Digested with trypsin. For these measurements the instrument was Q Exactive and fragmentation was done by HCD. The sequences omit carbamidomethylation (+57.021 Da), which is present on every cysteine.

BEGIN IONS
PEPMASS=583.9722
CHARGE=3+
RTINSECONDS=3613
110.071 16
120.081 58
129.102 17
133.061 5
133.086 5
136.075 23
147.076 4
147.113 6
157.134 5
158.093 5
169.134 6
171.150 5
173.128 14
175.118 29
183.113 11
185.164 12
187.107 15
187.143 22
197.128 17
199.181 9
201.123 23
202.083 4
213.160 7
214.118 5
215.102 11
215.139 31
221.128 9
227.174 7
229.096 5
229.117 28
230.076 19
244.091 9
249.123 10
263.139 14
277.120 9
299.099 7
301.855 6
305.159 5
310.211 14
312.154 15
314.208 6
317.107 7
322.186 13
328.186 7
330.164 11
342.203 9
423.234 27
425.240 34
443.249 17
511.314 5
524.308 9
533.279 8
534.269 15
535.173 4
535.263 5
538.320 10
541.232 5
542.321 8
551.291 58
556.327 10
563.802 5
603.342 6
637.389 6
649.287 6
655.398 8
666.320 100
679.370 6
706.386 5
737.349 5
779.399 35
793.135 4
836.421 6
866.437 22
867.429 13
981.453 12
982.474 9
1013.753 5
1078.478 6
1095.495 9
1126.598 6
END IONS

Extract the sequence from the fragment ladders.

Precursor m/z 583.9722 at 3+ works out to 1748.895 Da neutral mass.

The y ladder begins at 19.018 (water plus a proton) and is read from the C-terminus:
y1 175.118: +156.100 = R
y2 322.186: +147.068 = F
y3 423.234: +101.048 = T
y4 551.291: +128.057 = Q
y5 666.320: +115.029 = D
y6 779.399: +113.079 = L/I
y7 866.437: +87.038 = S
y8 981.453: +115.016 = D
y9 1095.495: +114.042 = N
From the last y ion up to MH+: 654.41 = a stretch that the mass alone does not identify

The b-ion series, read from the N-terminus, with a start of 1.007 (one proton):
b2 229.117: +228.110 = a gap that fits D + L/I, or E + V, or M + P (order open)
b3 342.203: +113.086 = L/I
b4 443.249: +101.046 = T
b5 556.327: +113.078 = L/I
b6 655.398: +99.071 = V

These steps get as far as <gap 228.110>LTLVNDSLDQTFR, leaving the gaps open. L is written for L/I.

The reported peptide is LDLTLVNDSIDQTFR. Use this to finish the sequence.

228.110 Da is LD, whose residues add up to 228.111.
Whole peptide: calculated 1748.894 Da, measured 1748.895.

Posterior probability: 99%
Fragment matches: imm(F) = 120.081; y1-NH3 = 158.093; y1 = 175.118; internal-LV-CO = 185.164; internal-LT-CO = 187.143; internal-LT-H2O = 197.128; a2 = 201.123; internal-ND-CO = 202.083; internal-LV = 213.160; internal-VN = 214.118; internal-LT = 215.139; internal-TF-CO = 221.128; b2 = 229.117; internal-ND = 230.076; internal-DQ = 244.091; internal-TF = 249.123; internal-NDS-H2O = 299.099; y2-NH3 = 305.159; internal-DLT-H2O = 312.154; a3 = 314.208; internal-NDS = 317.107; y2 = 322.186; internal-DLT = 330.164; b3 = 342.203; y3 = 423.234; b4-H2O = 425.240; b4 = 443.249; y4-H2O = 533.279; y4-NH3 = 534.269; b5-H2O = 538.320; y4 = 551.291; b5 = 556.327; b6-H2O = 637.389; y5-NH3 = 649.287; b6 = 655.398; y5 = 666.320; y6 = 779.399; y7 = 866.437; b8-NH3 = 867.429; y8 = 981.453; y9-NH3 = 1078.478; y9 = 1095.495